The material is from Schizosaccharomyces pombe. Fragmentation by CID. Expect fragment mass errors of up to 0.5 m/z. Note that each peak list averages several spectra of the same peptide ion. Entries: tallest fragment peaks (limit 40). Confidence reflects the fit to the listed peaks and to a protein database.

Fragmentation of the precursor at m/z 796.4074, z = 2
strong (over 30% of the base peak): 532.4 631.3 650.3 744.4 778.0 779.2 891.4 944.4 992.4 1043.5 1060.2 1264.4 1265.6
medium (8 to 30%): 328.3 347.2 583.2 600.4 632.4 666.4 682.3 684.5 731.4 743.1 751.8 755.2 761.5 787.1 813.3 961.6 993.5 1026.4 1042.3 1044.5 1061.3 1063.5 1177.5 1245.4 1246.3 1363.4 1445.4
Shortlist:
* NNVSNATFIVGQAEK (99%)
Theoretical neutral mass: 1590.8002 Da; Share of listed intensity explained: 66%; Cleavages seen: 10 of 14; From protein: tRNA (uracil(54)-C(5))-methyltransferase (SPAC4G8.07c, Q09833); Location: 420-434; Protein's organism: Schizosaccharomyces pombe
Marked peaks:
* 328.3 = b3
* 347.2 = y3
* 532.4 = y10(2+) or y5
* 583.2 = b6-NH3
* 600.4 = b6
* 631.3 = y6
* 632.4 = y6 13C
* 682.3 = y13(2+)
* 744.4 = y7
* 787.1 = parent-H2O(2+)
* 891.4 = y8
* 944.4 = b9-NH3
* 961.6 = b9
* 992.4 = y9
* 993.5 = y9 13C
* 1043.5 = b10-NH3
* 1044.5 = b10-NH3 13C
* 1063.5 = y10
* 1177.5 = y11
* 1245.4 = b12
* 1264.4 = y12
* 1265.6 = y12 13C
* 1363.4 = y13
* 1445.4 = b14